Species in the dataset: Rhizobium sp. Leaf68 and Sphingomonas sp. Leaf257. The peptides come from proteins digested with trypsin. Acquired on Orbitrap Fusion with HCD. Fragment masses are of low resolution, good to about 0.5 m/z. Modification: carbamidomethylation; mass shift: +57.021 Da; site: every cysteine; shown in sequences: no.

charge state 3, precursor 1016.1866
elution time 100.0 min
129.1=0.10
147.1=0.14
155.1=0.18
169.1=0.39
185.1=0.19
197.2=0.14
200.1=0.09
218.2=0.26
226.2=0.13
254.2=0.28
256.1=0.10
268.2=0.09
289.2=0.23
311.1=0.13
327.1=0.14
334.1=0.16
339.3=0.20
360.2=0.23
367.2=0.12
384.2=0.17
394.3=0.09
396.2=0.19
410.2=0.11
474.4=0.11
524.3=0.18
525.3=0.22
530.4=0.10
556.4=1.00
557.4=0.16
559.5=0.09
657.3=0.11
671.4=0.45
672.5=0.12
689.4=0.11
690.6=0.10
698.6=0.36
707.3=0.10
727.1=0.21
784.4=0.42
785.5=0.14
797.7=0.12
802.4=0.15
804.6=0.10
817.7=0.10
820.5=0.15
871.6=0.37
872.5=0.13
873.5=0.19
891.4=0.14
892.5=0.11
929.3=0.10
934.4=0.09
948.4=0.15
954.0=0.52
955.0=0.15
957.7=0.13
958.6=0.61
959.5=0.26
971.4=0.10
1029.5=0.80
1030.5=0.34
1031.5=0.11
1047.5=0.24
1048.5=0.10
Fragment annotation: 129.1 -> y1-H2O | 147.1 -> y1 | 185.1 -> b2 | 218.2 -> y2 | 256.1 -> b3 | 289.2 -> y3 | 360.2 -> y4 | 367.2 -> b4-NH3 | 384.2 -> b4 | 524.3 -> b6-H2O or b11++ | 525.3 -> b6-NH3 | 556.4 -> y6 | 557.4 -> y6 iso1 | 657.3 -> b7 | 671.4 -> y7 | 672.5 -> y7 iso1 | 698.6 -> y15++ | 727.1 -> y16++ | 784.4 -> y8 | 785.5 -> y8 iso1 | 802.4 -> b8-H2O | 820.5 -> b8 | 871.6 -> y9 | 872.5 -> y9 iso1 | 873.5 -> b9-H2O | 891.4 -> b9 | 948.4 -> b10 | 958.6 -> y10 | 959.5 -> y10 iso1 | 1029.5 -> y11 | 1030.5 -> y11 iso1 | 1047.5 -> b11 | 1048.5 -> b11 iso1
First choice: IAAQGTDYAGVADM(ox)LTGPVGIASSIDPVAAAK, firm, 99%
Modified residues: oxidation on M14 | Chemical formula: C132H216N34O46S | Calculated monoisotopic mass: 3045.5329 Da | Error: +1.7 ppm | Explained intensity: 65% | Bond coverage: 20 of 31 | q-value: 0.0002 | Protein match: Large ribosomal subunit protein uL10 (rplJ, A0A147J6J5) | Precursor neutral mass: 3045.538 Da